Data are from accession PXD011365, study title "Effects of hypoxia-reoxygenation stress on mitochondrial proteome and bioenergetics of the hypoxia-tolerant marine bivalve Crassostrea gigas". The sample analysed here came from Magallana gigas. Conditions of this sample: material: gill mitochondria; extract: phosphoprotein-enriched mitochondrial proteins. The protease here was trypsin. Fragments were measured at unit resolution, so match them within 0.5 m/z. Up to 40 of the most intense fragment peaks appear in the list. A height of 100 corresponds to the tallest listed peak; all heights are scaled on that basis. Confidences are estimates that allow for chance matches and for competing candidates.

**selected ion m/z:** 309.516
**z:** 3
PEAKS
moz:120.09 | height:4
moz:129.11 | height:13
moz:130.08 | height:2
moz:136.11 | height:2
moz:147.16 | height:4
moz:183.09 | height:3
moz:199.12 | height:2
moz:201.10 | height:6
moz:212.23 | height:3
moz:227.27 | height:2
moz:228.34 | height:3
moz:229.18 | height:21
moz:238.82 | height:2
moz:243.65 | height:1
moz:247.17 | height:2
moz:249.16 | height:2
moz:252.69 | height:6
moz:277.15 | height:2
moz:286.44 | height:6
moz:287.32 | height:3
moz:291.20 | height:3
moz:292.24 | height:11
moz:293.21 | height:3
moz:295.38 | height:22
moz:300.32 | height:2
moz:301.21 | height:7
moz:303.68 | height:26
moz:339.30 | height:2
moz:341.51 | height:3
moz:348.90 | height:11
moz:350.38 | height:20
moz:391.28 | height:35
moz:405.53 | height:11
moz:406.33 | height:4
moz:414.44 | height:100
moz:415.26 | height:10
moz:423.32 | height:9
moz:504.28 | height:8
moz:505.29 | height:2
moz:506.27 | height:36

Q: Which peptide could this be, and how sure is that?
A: VKFEIYK
Assignment confidence: 99%

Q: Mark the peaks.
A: 120.09 immonium F | 129.11 y1-H2O+ | 147.16 y1+ | 228.34 b2+ | 252.69 b4++ | 292.24 y2-H2O+ | 303.68 p-H2O+++ | 350.38 y5++ | 414.44 y6++ | 423.32 y3+ | 504.28 b4+ | 505.29 b4+ isotope

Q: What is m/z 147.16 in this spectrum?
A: For m/z 147.16, the assignment is y1+: the last residue (K), charge 1+.

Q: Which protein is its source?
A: 28S ribosomal protein S17, mitochondrial (A0A8W8K1A8), residues 107 to 113; the same sequence is also encoded elsewhere (other genes: 1).